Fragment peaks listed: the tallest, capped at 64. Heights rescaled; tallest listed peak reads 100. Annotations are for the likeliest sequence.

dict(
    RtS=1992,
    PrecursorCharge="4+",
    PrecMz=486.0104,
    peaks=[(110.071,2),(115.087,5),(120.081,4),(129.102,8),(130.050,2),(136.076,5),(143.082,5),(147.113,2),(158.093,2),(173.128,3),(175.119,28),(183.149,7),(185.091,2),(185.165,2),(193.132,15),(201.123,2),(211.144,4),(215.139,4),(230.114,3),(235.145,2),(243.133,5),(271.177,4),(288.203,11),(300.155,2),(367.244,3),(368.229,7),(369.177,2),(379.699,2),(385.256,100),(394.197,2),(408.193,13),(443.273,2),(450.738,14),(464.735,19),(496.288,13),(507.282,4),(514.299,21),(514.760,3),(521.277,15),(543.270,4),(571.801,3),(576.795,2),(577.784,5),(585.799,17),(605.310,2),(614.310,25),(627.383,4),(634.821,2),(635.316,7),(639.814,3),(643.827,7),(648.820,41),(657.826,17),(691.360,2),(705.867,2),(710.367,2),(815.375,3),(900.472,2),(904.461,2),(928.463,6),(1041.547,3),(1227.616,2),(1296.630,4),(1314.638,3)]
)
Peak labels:
- 175.119: y1
- 288.203: y2
- 385.256: y3
- 193.132: y3(2+)
- 514.299: y4
- 627.383: y5
- 900.472: y8
- 450.738: y8(2+)
- 507.282: y9(2+)
- 143.082: b2
- 230.114: b3
- 815.375: b7
- 408.193: b7(2+)
- 928.463: b8
- 464.735: b8(2+)
- 1041.547: b9
- 521.277: b9(2+)
- 585.799: b10(2+)
- 1227.616: b11
- 614.310: b11(2+)
- 1314.638: b12
- 657.826: b12(2+)
- 158.093: y1-17
- 271.177: y2-17
- 367.244: y3-18
- 368.229: y3-17
- 496.288: y4-18
- 576.795: b10-18(2+)
- 605.310: b11-18(2+)
- 1296.630: b12-18
- 648.820: b12-18(2+)
- 115.087: a2
- 173.128: internal SL-28
- 183.149: internal PL-28
- 201.123: internal SL
- 211.144: internal PL
- 215.139: internal EI-28
- 243.133: internal EI
- 300.155: internal LEG
- 110.071: imm(H)
- 136.076: imm(Y)
Match: AASYHREILEGSLEPLR (99%)
Elemental formula: C85H137N25O27
Error: +0.5 ppm
Explained intensity: 86%
Backbone bonds with an ion: 12 of 16

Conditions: Sample conditions: run type: standard. Fragment ions were generated by HCD. The peptides are synthetic standards.